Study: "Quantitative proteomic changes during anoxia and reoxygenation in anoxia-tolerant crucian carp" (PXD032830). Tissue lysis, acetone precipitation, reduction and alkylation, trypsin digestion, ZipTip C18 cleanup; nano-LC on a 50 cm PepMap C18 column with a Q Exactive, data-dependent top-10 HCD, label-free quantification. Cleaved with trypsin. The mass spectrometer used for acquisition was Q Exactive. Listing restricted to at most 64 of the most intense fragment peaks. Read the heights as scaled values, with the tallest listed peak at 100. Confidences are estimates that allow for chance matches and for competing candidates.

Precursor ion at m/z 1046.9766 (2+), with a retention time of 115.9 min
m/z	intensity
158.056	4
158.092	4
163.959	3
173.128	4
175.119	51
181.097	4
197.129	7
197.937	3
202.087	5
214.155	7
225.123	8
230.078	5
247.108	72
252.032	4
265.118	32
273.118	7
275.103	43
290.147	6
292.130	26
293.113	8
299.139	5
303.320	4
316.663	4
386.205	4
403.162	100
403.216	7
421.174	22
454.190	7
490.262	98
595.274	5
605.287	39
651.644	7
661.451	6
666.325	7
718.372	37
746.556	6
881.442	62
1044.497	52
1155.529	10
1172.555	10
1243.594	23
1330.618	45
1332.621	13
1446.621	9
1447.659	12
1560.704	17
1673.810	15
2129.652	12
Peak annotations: 175.119 -> y1+, 290.147 -> y2+, 490.262 -> y4+, 605.287 -> y5+, 718.372 -> y6+, 881.442 -> y7+, 1044.497 -> y8+, 1172.555 -> y9+, 1243.594 -> y10+, 1330.618 -> y11+, 293.113 -> b2+, 421.174 -> b3+, 158.092 -> y1-NH3+, 273.118 -> y2-NH3+, 386.205 -> y3-NH3+, 1155.529 -> y9-NH3+, 275.103 -> b2-H2O+, 403.162 -> b3-H2O+, 265.118 -> a2+, 230.078 -> ND internal, 292.130 -> YQ internal
Best match: EYQLNDSAQYYLDSLDR
Match confidence: firm
PTMs: none | Monoisotopic mass: 2091.9385 Da | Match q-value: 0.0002 | Neutral mass: 2091.939 Da | Order not fixed by the main ion series: E1-Y2, L4-D6, S14-L15